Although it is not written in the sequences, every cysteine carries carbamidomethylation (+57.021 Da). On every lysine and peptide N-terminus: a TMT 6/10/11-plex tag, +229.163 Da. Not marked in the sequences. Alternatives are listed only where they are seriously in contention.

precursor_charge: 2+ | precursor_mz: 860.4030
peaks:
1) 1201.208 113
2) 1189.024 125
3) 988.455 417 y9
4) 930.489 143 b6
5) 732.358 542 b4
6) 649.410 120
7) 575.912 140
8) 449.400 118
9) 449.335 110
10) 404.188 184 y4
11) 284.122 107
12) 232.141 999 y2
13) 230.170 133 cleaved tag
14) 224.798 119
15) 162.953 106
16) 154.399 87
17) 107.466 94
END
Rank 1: CNIDVVCPEGDGR
Confidence in the match: 90%
Alternative assignments: none in contention
Modifications: only the fixed ones | Elemental formula: C66[13C]4H115N20[15N]O25S2 | Monoisotopic mass: 1718.7919 Da | Bond coverage: 4 of 12 | Protein: Protease 1 (P15636) | Organism: Achromobacter lyticus | Observed mass: 1718.791 Da | Peptide ends: one end was not made by the enzyme

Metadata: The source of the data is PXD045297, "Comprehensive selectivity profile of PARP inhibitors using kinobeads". Organism(s): Homo sapiens. Kinobeads competition pull-down with PARP inhibitors (olaparib, talazoparib, niraparib) in a lysate mix of human cell lines and placenta, in a 9-point dose-response with TMT quantification. The aim is to find kinase off-targets of each inhibitor. Digestion was done with trypsin.